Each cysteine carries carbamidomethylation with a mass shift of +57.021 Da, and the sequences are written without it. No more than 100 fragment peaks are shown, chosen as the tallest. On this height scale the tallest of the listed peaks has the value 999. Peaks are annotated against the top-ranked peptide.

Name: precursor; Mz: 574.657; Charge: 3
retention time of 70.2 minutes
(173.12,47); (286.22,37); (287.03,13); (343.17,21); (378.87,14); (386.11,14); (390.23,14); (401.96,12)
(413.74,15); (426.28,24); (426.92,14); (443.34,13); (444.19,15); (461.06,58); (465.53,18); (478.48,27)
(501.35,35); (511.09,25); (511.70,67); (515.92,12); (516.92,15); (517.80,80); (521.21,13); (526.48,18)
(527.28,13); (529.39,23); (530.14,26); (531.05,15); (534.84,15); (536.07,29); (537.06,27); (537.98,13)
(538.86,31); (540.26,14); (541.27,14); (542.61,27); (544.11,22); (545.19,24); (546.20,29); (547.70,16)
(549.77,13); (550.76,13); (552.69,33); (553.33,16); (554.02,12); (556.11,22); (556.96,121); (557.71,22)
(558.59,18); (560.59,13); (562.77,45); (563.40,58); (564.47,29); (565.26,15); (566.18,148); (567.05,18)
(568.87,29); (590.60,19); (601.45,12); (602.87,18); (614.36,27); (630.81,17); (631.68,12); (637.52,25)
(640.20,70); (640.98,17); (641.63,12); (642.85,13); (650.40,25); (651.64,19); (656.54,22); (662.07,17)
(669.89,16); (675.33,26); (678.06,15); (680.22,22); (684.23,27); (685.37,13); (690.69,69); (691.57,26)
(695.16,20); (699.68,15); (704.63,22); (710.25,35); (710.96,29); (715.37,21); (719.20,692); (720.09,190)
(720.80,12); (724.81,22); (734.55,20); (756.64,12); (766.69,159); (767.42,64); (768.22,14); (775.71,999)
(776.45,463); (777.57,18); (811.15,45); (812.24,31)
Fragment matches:
173.12: b(2)
286.22: b(3)
343.17: b(4)
426.28: b(5)-H2O
566.18: y(10)++
719.20: y(13)++
766.69: y(14)-H2O++
775.71: y(14)++
Best candidate: TAIGTFGSGWAWLVKK
Certainty: very high, 98%
Modifications: none
Calculated mass: 1720.9301 Da
Share of listed intensity explained: 42%
Cleavages seen: 4 of 15
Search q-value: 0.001
Neutral mass: 1720.949 Da
Order not shown by the fragments: T1-A2, T5-F6, G7-K16

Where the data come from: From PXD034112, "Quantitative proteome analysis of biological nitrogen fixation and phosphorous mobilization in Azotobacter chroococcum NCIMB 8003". Conditions of this sample: organism: Azotobacter chroococcum; strain: NCIMB 8003; material: cells. Digestion: trypsin. The fragmentation method was CID, and the measurements were made on Orbitrap Fusion. Fragment m/z values are accurate only to about 0.5.